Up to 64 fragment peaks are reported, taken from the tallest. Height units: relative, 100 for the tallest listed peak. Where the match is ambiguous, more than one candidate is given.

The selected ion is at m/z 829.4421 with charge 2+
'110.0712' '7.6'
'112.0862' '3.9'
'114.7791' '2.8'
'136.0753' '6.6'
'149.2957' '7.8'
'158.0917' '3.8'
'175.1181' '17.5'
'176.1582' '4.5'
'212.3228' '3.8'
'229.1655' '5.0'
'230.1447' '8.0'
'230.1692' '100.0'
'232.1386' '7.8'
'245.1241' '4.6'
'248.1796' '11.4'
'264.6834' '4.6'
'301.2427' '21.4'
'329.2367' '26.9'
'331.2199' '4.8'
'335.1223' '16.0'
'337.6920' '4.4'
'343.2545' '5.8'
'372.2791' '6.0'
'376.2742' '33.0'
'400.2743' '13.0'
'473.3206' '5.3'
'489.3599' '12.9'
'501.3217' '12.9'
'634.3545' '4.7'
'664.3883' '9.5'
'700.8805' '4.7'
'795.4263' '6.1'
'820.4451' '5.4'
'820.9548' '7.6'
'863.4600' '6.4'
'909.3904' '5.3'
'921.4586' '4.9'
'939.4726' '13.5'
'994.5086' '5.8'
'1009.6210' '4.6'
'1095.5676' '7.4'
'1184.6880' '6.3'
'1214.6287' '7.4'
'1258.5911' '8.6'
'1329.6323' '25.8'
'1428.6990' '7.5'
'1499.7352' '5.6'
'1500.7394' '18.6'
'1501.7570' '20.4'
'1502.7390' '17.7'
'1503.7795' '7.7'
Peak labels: 175.1181 is y1 +R, 863.4600 is y9, 994.5086 is y10 +M, 1258.5911 is y12 +TY, 1329.6323 is y13 +A, 329.2367 is b1 +[TMT6plex]-V, 400.2743 is b2 +A, 501.3217 is b3 +T, 664.3883 is b4 +Y, 795.4263 is b5 +M, 939.4726 is b7 +SG, 1095.5676 is b9 +VG, 158.0917 is y1-NH3, 245.1241 is y2-NH3, 921.4586 is b7-H2O, 301.2427 is a1, 372.2791 is a2, 473.3206 is a3, 820.4451 is precursor-H2O++, 112.0862 is imm. R-NH3, 136.0753 is imm. Y, 230.1692 is cleaved tag
Call: [TMT6plex]-VATYMSGVGLTSSR
How sure: 99%
Alternative assignments: none close
Calculated monoisotopic mass: 1656.8708 Da
Organism: Mus musculus
Stretches of unproven order: S6-G7, V8-G9, L10-S13

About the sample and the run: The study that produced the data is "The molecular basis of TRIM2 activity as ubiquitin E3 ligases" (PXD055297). Organisms in this study: Homo sapiens and Mus musculus. Experimental condition: method: TMT isobaric labelling, high pH reversed-phase fractionation, nanoLC-MS/MS DDA; fraction: fraction 3. The protein sample was treated with trypsin for digestion. Note that fragmentation was by HCD.